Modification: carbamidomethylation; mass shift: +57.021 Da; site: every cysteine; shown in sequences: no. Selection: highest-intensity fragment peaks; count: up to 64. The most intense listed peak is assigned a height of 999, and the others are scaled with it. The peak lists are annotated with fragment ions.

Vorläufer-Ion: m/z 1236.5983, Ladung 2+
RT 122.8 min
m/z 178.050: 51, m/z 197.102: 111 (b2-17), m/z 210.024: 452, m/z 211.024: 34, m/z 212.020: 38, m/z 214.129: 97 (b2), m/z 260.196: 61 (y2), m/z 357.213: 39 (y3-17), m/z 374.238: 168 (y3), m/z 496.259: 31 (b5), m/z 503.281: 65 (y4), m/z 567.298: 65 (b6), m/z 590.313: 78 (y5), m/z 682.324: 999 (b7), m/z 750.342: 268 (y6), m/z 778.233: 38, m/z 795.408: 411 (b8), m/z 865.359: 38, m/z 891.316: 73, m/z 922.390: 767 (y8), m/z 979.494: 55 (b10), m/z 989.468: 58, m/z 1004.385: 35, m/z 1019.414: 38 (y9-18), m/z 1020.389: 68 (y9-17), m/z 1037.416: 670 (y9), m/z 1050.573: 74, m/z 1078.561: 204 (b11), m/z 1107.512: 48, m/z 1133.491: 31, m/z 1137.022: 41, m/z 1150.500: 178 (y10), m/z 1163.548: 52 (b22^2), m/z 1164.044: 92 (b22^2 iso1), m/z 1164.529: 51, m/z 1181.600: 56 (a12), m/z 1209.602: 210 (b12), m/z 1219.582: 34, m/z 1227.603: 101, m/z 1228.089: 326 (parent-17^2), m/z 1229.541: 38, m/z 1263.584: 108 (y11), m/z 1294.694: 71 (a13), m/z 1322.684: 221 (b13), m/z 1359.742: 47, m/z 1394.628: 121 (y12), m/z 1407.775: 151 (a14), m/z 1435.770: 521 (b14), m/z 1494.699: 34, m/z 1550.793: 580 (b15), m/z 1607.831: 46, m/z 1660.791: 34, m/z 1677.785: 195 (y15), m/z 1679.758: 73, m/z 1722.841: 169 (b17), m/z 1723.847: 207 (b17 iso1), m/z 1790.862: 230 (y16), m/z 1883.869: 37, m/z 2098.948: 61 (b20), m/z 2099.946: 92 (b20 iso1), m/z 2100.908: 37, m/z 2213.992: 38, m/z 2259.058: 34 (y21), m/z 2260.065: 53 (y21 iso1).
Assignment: GRPNAADLPSVMLLN(+0.98)GDCSENLK (prob. 99%)
Calculated mass: 2471.1785 Da; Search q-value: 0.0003; Measured neutral mass: 2471.182 Da

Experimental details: Species in the dataset: Homo sapiens and Mus musculus. The proteins underwent trypsin digestion. Spectrometer: Q Exactive.